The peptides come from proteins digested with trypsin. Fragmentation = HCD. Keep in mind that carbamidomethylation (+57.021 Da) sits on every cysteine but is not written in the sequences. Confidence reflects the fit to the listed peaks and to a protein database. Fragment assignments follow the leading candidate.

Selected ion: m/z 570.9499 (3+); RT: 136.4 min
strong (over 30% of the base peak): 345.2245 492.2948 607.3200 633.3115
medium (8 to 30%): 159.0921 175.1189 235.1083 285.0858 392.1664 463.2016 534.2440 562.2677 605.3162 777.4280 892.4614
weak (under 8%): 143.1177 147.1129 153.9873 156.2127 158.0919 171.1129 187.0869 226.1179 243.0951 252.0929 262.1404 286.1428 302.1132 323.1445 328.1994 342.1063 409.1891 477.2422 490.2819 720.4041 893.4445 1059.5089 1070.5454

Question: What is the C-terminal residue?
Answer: Arginine, i.e. R.

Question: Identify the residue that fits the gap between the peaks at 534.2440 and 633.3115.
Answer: gap=99.0675; residue=valine (V); residue mass=99.0684

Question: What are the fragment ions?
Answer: y1 175.1189, y3 345.2245, y4 492.2948, y5 607.3200, y6 720.4041, y7 777.4280, y8 892.4614, b4 463.2016, b5 534.2440, b6 633.3115, y1-NH3 158.0919, y3-NH3 328.1994, a6 605.3162, internal AV-CO 143.1177, internal AV 171.1129, internal DGL 286.1428, internal WD 302.1132, internal PFM[+15.9949] 392.1664, internal PFM[+15.9949]AV 562.2677, immonium W 159.0921

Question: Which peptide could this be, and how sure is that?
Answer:
* APFM[+15.9949]AVWDGLDFGLR | secure

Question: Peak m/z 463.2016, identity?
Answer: At m/z 463.2016 the ion is b4, which denotes the first 4 residues (APFM), charge 1+.

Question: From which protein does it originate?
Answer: PhoD-like phosphatase metallophosphatase domain-containing protein (B9G79_07295, A0A1Z3N7J7, Bdellovibrio bacteriovorus), residues 127 to 141.